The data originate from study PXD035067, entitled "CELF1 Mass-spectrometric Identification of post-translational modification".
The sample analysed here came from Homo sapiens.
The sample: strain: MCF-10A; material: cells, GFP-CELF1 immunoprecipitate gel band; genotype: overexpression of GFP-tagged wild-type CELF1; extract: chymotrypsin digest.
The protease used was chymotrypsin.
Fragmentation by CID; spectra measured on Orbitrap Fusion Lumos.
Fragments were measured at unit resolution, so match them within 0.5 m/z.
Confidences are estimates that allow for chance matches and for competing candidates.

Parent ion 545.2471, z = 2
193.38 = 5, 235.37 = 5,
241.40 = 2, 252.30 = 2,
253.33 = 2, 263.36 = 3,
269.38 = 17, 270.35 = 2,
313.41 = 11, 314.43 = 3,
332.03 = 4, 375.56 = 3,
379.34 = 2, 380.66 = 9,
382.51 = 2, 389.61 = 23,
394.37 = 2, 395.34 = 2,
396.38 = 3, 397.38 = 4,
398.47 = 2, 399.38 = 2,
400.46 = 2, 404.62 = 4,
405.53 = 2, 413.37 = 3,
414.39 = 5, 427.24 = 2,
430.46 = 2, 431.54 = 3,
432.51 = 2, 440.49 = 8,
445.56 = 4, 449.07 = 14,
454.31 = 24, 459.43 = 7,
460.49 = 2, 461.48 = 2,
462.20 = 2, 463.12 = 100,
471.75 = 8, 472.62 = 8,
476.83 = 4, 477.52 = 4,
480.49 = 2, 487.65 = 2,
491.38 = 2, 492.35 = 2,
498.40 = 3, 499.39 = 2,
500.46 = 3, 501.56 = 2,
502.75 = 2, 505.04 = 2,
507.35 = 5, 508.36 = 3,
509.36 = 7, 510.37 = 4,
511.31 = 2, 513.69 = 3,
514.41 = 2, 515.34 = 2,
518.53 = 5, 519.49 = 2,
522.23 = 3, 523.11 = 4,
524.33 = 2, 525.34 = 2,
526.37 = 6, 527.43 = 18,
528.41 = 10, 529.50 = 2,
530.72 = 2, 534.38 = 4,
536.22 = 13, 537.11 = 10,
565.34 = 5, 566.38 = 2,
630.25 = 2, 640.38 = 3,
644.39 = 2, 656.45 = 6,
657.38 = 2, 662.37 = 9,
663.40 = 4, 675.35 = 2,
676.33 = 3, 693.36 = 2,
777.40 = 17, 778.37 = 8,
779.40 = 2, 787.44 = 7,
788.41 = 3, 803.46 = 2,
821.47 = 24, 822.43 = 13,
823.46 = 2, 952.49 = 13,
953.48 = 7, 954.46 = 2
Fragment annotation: 565.34 y4, 693.36 y5, 821.47 y6, 952.49 y7, 397.38 b3, 525.34 b4, 662.37 b5, 777.40 b6, 463.12 b7 2+, 675.35 y5-H2O, 676.33 y5-NH3, 507.35 b4-H2O, 536.22 p-H2O 2+, 566.38 y4 iso1, 663.40 b5 iso1, 778.37 b6 iso1, 822.43 y6 iso1, 953.48 y7 iso1
Match: HMKQHDFF
Posterior probability: 99%
Calculated mass: 1088.4862 Da; Explained intensity: 39%; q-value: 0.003; Source protein: Green fluorescent protein (GFP, P42212); Measured neutral mass: 1088.480 Da; Specificity: one end was not made by the enzyme